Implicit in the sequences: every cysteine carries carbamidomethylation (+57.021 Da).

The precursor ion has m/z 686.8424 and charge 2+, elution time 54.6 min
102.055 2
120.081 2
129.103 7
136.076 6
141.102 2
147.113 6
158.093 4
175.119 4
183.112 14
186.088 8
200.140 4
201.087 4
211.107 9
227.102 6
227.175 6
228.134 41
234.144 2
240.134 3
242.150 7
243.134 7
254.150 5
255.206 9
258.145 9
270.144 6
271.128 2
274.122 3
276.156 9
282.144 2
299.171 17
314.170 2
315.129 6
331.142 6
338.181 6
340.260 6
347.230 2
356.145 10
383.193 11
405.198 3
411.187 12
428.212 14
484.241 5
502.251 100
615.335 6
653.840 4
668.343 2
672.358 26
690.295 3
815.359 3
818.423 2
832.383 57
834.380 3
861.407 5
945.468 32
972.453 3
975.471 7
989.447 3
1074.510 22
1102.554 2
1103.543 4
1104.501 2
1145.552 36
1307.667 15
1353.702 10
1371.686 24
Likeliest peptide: LNAEICGLPEEK (near certain, 99%)
Mass error: -0.1 ppm
Bond coverage: 10 of 11
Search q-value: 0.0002
Measured neutral mass: 1371.670 Da
Order not shown by the fragments: L1-N2
Fragment matches: Imm-E = 102.06; y1-H2O+ = 129.10; y1+ = 147.11; int NA-CO = 158.09; int NA = 186.09; a2+ = 200.14; int AE = 201.09; b2-NH3+ = 211.11; int PE = 227.10; b2+ = 228.13; int EI = 243.13; y2-H2O+ = 258.15; int IC = 274.12; y2+ = 276.16; b3-NH3+ = 282.14; b3+ = 299.17; int AEI = 314.17; int NAE = 315.13; int ICG = 331.14; int PEE = 356.15; y3+ = 405.20; b4-NH3+ = 411.19; b4+ = 428.21; y4-H2O+ = 484.24; y4+ = 502.25; y5+ = 615.34; y6+ = 672.36; y7-NH3+ = 815.36; y7+ = 832.38; y8+ = 945.47; y9+ = 1074.51; y10+ = 1145.55

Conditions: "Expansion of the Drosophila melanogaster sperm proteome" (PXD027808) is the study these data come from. Sample origin: Drosophila melanogaster. Digestion enzyme: trypsin. Analysis was carried out on Q Exactive.